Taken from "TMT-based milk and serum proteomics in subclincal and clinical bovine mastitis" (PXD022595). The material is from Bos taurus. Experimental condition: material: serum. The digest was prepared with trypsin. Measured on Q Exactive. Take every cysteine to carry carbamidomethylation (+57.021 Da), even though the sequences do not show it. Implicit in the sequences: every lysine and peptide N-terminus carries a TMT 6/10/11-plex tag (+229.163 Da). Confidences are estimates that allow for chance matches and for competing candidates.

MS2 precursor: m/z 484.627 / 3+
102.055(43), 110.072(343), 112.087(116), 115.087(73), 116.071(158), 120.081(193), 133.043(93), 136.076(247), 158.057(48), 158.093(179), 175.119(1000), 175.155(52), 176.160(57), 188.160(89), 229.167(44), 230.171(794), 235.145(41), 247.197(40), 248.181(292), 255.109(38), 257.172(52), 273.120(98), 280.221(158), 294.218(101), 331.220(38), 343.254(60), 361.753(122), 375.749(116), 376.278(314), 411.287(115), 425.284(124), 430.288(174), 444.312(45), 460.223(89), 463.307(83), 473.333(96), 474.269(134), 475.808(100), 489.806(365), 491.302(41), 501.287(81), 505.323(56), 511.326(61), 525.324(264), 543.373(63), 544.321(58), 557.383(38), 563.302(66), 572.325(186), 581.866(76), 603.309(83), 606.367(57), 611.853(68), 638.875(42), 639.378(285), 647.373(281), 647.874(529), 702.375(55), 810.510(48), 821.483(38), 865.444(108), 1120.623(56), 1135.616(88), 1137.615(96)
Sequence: KYVEALDR, probability 99%
Modifications: only the fixed ones
Calculated monoisotopic mass: 1450.8550 Da
Matched intensity: 46%
Bond coverage: 7 of 7
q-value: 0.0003
Species: Bos taurus
Order not shown by the fragments: none
Matched peaks: {"y1": 175.119, "y4": 474.269, "y5": 603.309, "y6": 702.375, "y7": 865.444, "b1++": 294.218, "b2++": 375.749, "b3++": 425.284, "b4++": 489.806, "b5++": 525.324, "b6++": 581.866, "b7++": 639.378, "y1-NH3": 158.093, "y2-NH3": 273.120, "imm E": 102.055, "imm R-NH3": 112.087, "imm Y": 136.076, "tag ion": 230.171}